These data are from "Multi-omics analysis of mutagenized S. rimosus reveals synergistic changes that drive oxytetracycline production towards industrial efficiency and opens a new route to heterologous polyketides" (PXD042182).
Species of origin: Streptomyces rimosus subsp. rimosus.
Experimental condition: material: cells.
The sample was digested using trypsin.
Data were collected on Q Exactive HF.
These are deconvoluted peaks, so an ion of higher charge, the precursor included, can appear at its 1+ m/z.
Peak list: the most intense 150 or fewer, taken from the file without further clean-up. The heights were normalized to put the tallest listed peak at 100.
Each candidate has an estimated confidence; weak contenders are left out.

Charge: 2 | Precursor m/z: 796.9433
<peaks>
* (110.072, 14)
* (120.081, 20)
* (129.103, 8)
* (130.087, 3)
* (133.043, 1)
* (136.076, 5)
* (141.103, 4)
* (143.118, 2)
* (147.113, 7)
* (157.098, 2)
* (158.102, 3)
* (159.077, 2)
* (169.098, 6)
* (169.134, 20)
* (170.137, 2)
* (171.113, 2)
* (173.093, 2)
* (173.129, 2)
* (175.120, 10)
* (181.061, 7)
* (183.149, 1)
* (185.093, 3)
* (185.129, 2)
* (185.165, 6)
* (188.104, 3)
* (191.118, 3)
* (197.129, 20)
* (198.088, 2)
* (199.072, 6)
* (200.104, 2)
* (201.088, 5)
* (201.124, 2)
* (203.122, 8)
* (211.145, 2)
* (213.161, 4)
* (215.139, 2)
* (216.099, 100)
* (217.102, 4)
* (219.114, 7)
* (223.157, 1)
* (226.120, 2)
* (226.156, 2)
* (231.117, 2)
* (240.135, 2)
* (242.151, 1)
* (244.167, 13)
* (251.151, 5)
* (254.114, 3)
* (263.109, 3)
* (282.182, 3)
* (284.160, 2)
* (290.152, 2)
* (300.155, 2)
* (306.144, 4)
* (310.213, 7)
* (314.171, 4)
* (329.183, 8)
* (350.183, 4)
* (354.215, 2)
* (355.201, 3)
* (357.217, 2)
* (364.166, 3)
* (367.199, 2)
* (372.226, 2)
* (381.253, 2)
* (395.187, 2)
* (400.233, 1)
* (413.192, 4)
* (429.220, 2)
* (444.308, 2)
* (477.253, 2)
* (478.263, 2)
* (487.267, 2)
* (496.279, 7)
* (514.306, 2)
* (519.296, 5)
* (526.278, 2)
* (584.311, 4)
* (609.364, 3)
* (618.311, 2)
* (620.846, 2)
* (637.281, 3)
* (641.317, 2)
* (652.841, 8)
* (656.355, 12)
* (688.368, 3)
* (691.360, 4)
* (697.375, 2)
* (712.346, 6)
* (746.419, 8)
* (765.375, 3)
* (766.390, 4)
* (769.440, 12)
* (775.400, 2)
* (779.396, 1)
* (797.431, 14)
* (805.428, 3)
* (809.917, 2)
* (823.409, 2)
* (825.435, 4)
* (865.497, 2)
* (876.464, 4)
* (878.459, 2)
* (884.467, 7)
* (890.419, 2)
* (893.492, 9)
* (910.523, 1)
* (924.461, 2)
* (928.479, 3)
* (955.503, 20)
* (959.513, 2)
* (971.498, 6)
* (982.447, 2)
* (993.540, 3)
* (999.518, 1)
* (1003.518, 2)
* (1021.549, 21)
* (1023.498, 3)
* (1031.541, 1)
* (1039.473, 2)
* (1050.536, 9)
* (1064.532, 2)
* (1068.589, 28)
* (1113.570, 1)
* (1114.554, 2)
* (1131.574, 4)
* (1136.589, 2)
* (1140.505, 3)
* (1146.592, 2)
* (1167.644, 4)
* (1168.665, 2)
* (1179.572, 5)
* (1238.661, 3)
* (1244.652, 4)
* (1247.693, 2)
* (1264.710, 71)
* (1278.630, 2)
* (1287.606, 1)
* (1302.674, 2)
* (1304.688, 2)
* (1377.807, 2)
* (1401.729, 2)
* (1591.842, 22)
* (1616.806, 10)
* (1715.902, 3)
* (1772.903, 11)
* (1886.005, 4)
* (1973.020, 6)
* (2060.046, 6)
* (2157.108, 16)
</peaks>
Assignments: 147.113 = y1 +K, 244.167 = y2 +P, 372.226 = y3 +Q, 519.296 = y4 +F, 656.355 = y5 +H, 769.440 = y6 +I, 884.467 = y7 +D, 955.503 = y8 +A, 1068.589 = y9 +I, 1264.710 = y11 +PV, 1377.807 = y12 +I, 216.099 = b2 +SQ, 329.183 = b3 +I, 129.103 = y1-H2O, 130.087 = y1-NH3, 226.156 = y2-H2O, 354.215 = y3-H2O, 355.201 = y3-NH3, 1247.693 = y11-NH3, 198.088 = b2-H2O, 199.072 = b2-NH3, 188.104 = a2, 169.134 = int(PV-CO), 183.149 = int(IP-CO), 185.129 = int(IA), 185.165 = int(VI-CO), 197.129 = int(PV), 211.145 = int(IP), 213.161 = int(VI), 223.157 = int(IH-CO), 226.120 = int(QP), 242.151 = int(QI), 251.151 = int(IH), 300.155 = int(IAD), 310.213 = int(IPV), 381.253 = int(PVIA), 413.192 = int(HFQ), 496.279 = int(PVIAD), 526.278 = int(IHFQ), 609.364 = int(PVIADI), 110.072 = Imm-H, 120.081 = Imm-F, 170.137 = int(PV-CO) iso1, 217.102 = b2 iso1
Potential peptides:
1. SQIPVIADIHFQPK [99%]
Molecular formula: C74H117N19O20
Calculated mass: 1591.8722 Da
Explained intensity: 52%
Bonds covered: 11 of 13
Order not fixed by the main ion series: S1-Q2, P4-V5